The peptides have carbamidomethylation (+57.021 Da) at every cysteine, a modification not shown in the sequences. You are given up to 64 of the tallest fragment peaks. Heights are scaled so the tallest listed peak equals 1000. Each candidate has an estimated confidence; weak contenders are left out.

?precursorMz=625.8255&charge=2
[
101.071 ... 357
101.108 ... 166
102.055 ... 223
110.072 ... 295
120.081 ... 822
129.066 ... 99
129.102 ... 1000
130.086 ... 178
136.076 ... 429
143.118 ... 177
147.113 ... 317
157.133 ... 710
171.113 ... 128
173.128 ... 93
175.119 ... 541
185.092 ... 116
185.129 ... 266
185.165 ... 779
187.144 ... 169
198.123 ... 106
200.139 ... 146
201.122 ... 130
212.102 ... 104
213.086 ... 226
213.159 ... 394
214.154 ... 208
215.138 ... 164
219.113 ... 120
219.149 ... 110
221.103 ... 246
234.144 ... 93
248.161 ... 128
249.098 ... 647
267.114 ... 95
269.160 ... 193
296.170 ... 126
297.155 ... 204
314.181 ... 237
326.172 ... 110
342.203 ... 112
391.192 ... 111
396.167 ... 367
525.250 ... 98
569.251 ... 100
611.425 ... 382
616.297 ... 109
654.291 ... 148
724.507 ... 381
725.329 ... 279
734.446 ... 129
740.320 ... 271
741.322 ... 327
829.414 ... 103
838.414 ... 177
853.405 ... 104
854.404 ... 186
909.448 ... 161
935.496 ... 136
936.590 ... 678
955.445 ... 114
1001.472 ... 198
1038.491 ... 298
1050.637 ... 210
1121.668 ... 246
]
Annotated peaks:
- Imm-K, 101.11
- Imm-E, 102.06
- Imm-F, 120.08
- y1-H2O, 129.10
- y1-NH3, 130.09
- y1, 147.11
- a2, 185.17
- b2, 213.16
- b3, 342.20
- y4, 525.25
- y5, 654.29
- y6, 725.33
- y7, 838.41
- y8, 909.45
- y9, 1038.49
Likeliest peptide: VIEAIAECAFK
Confidence in the match: 99%
Other contenders: none close
Chemical formula: C56H91N13O17S | Monoisotopic mass: 1249.6377 Da | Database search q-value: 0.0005 | Source protein: 1-phosphatidylinositol 4,5-bisphosphate phosphodiesterase beta-1 (PLCB1, Q9NQ66) | Taxon: Homo sapiens | Precursor neutral mass: 1249.636 Da | Specificity: one end was not made by the enzyme

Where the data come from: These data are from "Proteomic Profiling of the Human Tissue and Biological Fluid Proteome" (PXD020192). The sample material stems from Homo sapiens. Label-free LC-MS/MS profiling of the normal human proteome across histologically normal tissues and organs collected at autopsy, combined with biological fluid data from healthy individuals. Tissues were pooled by tissue type and processed in duplicate; the runs here cover two brain regions. Sample details: material: frontal cortex; clinical group: normal. Enzyme used for proteolysis: trypsin. The fragmentation method was HCD, and the measurements were made on Q Exactive HF.